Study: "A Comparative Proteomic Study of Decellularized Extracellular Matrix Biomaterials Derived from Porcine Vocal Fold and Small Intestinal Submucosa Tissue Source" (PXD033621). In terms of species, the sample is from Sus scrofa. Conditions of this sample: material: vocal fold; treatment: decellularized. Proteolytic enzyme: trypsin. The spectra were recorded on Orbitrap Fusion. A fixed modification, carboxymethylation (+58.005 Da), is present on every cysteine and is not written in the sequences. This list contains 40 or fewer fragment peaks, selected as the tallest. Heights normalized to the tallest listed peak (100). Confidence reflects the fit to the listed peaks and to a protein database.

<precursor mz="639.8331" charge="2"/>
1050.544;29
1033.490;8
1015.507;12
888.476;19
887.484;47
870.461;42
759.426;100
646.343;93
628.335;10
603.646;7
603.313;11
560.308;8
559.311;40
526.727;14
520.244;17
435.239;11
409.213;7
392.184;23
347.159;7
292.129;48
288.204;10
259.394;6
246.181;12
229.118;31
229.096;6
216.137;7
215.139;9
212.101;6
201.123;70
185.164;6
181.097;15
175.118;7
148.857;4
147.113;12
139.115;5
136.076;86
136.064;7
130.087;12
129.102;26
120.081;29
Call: DLYQLSPSEVK (very high, 99%)
PTMs: none
Elemental formula: C57H91N13O20
Calculated mass: 1277.6503 Da
Precursor mass error: +1.0 ppm
Matched intensity: 78%
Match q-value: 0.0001
Order taken from the database: D1-L2, P7-E9
What each peak is: 147.113 y1, 246.181 y2, 559.311 y5, 646.343 y6, 759.426 y7, 887.484 y8, 1050.544 y9, 229.118 b2, 392.184 b3, 520.244 b4, 1033.490 b9, 129.102 y1-H2O, 130.087 y1-NH3, 628.335 y6-H2O, 870.461 y8-NH3, 435.239 y8-H2O²⁺, 201.123 a2, 292.129 int. YQ, 136.076 immonium Y